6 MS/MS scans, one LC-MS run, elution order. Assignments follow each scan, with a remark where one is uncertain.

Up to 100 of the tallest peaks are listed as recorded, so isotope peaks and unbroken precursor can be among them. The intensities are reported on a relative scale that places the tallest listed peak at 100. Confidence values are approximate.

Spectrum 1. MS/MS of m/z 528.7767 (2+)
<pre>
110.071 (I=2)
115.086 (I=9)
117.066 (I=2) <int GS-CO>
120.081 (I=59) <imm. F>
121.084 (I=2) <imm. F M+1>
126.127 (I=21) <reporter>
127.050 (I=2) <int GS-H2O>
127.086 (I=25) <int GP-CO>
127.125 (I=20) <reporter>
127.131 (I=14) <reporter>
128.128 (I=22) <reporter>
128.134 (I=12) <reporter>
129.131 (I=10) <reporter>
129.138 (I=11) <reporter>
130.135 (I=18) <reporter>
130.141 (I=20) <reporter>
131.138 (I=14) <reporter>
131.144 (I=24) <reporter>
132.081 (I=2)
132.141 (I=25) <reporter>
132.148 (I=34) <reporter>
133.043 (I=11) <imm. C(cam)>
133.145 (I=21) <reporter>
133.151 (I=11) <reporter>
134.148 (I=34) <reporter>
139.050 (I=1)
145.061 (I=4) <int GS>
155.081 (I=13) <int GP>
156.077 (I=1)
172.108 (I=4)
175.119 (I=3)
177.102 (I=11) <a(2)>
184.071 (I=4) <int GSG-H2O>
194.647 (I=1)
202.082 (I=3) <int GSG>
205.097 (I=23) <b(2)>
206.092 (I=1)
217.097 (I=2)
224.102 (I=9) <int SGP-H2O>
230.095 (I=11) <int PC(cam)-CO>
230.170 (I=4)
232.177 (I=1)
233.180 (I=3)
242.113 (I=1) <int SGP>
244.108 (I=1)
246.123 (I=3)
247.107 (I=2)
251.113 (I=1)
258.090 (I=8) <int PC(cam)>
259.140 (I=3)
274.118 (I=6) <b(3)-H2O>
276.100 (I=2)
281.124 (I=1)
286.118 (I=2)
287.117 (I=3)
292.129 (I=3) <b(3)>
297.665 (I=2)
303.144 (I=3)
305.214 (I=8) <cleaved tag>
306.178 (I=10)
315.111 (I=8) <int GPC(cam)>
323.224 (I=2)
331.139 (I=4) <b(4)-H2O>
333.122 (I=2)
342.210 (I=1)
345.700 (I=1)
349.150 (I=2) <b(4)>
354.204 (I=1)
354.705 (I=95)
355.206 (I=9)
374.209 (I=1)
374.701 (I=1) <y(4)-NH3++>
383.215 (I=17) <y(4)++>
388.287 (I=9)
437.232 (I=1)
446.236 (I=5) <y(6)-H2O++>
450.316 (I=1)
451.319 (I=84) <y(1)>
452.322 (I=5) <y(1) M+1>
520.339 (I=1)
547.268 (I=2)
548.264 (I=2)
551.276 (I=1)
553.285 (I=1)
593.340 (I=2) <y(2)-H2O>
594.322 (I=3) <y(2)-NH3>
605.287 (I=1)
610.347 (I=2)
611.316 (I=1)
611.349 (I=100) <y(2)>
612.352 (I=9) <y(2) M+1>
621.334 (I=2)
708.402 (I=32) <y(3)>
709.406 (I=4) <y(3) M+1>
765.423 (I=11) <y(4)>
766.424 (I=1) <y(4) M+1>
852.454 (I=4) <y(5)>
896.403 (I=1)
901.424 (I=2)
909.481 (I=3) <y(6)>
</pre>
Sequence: FGSGPC(cam)K(tmtpro), confident, 99%
Elemental formula: C40[13C]7H74N10[15N]2O13S
Share of listed intensity explained: 79%
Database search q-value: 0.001
Neutral mass: 1055.539 Da

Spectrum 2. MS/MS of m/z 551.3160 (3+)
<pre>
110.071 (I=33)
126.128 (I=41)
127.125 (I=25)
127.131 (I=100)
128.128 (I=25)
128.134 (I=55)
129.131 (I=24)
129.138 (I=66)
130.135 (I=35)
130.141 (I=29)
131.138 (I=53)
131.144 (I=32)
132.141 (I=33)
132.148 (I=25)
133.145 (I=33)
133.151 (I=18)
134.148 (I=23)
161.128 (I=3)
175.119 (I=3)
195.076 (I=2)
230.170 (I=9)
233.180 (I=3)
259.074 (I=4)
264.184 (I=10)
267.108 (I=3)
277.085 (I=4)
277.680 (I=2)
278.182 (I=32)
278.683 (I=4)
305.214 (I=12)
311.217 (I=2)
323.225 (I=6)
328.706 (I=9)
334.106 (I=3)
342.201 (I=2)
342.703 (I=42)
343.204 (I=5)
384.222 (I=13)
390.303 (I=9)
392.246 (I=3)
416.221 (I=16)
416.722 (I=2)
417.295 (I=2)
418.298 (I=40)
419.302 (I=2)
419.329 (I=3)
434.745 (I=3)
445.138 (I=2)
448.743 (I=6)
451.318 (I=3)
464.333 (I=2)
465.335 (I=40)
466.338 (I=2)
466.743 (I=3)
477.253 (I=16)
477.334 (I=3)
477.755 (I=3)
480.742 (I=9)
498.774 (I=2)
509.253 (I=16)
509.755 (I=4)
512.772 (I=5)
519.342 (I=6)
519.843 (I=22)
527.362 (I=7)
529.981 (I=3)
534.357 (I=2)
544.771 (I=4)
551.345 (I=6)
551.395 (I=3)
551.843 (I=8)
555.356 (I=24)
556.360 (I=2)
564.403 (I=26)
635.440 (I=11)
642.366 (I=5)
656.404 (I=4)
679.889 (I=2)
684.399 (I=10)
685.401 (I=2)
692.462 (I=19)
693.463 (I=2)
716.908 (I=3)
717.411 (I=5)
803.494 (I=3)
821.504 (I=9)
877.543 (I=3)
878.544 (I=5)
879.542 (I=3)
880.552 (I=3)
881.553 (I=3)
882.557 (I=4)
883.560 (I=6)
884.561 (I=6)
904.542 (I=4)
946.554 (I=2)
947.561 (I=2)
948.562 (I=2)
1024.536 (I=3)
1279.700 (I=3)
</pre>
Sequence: unassigned
Neutral mass: 1650.926 Da

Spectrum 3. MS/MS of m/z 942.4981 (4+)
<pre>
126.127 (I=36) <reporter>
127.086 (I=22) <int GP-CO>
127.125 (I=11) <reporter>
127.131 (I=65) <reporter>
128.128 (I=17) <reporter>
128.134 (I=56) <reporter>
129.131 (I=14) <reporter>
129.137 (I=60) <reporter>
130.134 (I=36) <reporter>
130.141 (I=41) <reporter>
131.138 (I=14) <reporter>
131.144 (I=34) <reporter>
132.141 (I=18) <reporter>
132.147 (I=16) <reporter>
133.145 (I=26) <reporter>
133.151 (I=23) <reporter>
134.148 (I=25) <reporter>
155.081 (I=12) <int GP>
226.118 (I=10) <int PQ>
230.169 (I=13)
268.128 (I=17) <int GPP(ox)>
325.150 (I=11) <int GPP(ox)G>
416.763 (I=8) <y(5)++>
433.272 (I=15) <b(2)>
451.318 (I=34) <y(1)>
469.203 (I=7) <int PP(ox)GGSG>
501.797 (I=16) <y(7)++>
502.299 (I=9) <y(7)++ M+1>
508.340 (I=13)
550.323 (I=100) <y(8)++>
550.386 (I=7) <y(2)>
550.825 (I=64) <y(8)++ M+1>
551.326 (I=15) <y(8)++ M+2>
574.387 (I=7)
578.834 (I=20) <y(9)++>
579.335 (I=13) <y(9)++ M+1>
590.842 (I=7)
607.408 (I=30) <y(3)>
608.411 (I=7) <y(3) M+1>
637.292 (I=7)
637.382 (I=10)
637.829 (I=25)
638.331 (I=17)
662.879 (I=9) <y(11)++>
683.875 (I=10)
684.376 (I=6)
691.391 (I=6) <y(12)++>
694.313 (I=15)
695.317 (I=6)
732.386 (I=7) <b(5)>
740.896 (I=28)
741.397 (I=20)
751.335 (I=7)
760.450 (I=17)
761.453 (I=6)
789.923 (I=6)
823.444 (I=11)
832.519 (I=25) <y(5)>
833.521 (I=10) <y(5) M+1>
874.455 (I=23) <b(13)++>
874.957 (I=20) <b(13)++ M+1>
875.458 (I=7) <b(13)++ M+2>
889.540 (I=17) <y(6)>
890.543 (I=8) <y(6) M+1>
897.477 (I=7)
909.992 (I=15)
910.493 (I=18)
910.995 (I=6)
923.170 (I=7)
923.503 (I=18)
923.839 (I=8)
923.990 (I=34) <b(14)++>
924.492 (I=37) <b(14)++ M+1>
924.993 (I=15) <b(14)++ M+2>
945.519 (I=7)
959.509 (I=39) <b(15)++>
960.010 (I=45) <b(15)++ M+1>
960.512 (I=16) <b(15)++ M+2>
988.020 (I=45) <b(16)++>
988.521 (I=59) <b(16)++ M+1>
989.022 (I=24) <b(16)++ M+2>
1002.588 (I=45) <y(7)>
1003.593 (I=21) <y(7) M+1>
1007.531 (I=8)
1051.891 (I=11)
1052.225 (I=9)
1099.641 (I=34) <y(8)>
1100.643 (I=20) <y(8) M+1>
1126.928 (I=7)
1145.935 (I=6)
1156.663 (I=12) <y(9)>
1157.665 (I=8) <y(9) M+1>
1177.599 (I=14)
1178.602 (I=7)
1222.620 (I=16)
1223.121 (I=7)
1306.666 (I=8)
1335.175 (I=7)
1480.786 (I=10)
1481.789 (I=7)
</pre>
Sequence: (tmtpro)-GAP(ox)GEK(tmtpro)GEGGP(ox)P(ox)GVAGPP(ox)GGSGPAGPP(ox)GPQGVK(tmtpro), likely, 70%
Neutral mass: 3765.963 Da

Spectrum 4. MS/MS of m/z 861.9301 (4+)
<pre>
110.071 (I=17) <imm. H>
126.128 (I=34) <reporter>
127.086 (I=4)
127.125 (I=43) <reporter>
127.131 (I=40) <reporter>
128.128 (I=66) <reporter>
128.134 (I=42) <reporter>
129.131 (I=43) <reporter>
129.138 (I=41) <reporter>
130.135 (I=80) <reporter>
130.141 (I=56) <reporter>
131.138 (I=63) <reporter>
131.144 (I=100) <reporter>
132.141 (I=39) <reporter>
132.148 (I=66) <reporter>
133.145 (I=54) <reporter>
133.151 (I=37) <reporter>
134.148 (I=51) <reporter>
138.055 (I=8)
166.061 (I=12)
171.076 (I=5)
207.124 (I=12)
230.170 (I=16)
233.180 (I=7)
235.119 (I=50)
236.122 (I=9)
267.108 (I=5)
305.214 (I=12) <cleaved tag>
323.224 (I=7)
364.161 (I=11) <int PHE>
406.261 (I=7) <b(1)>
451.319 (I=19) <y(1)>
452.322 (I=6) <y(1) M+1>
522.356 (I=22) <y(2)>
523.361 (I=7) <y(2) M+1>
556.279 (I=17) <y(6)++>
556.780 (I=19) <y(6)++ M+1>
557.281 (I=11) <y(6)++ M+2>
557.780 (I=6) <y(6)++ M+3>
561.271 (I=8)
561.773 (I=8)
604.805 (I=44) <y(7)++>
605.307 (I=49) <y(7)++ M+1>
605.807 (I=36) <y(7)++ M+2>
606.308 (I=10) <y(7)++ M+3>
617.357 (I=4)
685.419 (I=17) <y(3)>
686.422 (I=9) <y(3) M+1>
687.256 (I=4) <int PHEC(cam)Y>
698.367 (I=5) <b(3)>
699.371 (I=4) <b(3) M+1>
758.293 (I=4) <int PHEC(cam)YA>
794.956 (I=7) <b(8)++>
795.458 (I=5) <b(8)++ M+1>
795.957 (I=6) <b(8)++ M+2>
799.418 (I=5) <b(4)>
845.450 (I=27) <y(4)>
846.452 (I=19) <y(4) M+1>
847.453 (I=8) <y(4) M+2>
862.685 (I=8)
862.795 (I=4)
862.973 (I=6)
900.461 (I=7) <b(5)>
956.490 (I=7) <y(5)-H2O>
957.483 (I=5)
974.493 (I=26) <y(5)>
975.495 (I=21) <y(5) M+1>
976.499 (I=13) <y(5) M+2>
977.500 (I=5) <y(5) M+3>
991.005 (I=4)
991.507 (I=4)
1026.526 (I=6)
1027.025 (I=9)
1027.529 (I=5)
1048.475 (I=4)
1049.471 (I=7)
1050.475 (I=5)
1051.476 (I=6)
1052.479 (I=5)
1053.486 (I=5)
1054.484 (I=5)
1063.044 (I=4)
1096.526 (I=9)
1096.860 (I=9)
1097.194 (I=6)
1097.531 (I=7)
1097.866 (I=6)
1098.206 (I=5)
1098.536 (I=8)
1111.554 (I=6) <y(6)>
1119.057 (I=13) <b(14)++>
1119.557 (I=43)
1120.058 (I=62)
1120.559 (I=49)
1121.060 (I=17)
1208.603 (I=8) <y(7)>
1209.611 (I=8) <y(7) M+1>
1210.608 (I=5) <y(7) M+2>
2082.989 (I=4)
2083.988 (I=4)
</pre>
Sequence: (tmtpro)-TYETTLE(me)K(tmtpro)C(cam)C(cam)AAADPHEC(cam)YAK(tmtpro), likely, 80%; (tmtpro)-TYETTLEK(tmtpro)C(cam)C(cam)AAAD(me)PHEC(cam)YAK(tmtpro), unlikely, 10%
Positional isomers that this scan does not fully resolve.
Neutral mass: 3443.691 Da

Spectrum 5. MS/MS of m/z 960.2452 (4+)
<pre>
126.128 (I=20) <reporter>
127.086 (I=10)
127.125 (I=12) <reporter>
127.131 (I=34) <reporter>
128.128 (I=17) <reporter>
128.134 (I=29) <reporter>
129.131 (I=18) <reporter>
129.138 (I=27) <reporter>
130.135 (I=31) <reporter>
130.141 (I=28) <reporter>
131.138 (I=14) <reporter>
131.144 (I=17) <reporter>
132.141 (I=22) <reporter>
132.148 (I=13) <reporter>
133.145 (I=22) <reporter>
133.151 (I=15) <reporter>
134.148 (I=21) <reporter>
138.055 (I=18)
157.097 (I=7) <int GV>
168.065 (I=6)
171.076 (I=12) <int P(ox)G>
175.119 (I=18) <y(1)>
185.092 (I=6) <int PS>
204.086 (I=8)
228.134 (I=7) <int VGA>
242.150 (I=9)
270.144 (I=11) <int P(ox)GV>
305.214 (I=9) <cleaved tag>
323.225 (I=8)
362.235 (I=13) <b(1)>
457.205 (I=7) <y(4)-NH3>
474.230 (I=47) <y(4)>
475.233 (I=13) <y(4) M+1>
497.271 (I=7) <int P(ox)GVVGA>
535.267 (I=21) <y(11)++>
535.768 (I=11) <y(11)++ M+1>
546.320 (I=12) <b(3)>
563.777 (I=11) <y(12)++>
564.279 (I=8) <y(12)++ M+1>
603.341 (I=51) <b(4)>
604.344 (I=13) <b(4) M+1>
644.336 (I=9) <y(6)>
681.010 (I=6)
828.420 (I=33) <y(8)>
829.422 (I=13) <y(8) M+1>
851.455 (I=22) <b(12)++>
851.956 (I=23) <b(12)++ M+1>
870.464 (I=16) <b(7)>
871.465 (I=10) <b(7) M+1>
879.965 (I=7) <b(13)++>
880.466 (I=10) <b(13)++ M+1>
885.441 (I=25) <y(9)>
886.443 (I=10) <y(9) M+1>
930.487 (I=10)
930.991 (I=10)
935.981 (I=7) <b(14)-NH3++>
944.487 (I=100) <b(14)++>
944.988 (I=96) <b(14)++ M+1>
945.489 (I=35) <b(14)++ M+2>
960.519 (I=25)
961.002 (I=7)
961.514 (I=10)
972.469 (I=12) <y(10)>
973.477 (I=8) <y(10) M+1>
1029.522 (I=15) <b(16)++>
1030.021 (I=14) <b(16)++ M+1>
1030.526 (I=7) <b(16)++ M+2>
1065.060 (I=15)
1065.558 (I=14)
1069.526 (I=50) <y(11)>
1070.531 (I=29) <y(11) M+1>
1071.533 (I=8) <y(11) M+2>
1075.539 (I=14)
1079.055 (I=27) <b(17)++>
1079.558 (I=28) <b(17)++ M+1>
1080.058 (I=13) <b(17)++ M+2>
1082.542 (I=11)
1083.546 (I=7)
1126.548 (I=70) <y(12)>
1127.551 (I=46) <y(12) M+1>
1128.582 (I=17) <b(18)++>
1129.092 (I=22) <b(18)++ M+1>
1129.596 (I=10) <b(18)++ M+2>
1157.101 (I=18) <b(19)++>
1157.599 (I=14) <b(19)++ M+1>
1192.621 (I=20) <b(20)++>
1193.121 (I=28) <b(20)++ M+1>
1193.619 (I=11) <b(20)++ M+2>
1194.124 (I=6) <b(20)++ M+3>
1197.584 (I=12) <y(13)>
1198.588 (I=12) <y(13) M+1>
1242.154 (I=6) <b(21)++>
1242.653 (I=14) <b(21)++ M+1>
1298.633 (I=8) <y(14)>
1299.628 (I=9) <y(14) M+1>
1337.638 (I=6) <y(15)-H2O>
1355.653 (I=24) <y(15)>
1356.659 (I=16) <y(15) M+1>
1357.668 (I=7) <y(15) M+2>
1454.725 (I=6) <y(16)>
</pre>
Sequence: (tmtpro)-GPSGPP(ox)GP(ox)DGNK(tmtpro)GEP(ox)GVVGAVGTAGPSGPSGLP(ox)GER, likely, 70%
Neutral mass: 3836.952 Da

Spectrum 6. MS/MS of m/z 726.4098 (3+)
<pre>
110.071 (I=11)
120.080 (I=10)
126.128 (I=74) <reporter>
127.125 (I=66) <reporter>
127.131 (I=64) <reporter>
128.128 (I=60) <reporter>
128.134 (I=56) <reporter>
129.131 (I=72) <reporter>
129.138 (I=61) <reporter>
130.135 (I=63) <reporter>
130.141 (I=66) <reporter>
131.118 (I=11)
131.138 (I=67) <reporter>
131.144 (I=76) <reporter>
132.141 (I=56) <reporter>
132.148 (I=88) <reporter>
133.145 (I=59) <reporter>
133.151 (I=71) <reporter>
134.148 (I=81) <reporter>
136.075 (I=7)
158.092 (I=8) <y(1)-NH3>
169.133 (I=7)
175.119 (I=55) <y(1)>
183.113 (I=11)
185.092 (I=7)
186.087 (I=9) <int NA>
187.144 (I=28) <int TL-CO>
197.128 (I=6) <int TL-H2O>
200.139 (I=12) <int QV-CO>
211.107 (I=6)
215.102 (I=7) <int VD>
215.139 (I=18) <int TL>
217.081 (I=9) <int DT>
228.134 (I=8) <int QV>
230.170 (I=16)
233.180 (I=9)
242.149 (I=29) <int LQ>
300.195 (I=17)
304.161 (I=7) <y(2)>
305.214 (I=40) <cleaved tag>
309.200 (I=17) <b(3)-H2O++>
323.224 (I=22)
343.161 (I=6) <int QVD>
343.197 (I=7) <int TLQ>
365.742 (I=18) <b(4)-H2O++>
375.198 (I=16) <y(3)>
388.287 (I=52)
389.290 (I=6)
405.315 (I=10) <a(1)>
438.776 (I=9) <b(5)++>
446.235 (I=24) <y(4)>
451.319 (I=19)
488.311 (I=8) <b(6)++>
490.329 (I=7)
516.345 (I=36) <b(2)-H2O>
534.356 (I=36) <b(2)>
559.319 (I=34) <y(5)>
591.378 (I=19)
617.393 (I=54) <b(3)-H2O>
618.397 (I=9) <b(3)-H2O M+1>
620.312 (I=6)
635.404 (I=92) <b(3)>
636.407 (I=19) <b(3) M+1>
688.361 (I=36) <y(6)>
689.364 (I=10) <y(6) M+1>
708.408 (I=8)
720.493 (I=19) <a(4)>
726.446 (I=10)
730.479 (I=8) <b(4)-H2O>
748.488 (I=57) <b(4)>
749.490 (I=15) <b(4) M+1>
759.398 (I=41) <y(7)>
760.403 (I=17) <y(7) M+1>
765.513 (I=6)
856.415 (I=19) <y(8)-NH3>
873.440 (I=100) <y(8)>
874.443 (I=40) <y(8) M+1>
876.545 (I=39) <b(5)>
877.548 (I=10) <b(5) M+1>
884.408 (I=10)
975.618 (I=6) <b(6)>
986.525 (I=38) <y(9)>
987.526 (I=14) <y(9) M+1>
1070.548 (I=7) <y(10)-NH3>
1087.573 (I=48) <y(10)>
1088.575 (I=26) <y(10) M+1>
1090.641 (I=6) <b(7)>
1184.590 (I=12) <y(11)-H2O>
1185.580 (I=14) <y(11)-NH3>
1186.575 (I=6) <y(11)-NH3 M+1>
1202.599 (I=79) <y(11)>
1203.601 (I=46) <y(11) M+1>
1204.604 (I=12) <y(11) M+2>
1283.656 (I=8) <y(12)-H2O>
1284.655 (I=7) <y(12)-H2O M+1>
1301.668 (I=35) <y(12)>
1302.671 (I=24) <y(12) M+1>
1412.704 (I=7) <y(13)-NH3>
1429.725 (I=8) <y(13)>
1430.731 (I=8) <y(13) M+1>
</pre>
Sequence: (tmtpro)-KTTLQVDTLNAELAAER, likely, 65%; K(tmtpro)TTLQVDTLNAELAAER, unlikely, 35%
Positional isomers that this scan does not fully resolve.
Neutral mass: 2176.208 Da

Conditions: Sample species: Homo sapiens. The proteins were cleaved with trypsin. The spectra come from Orbitrap Exploris 480, and fragmentation was by HCD.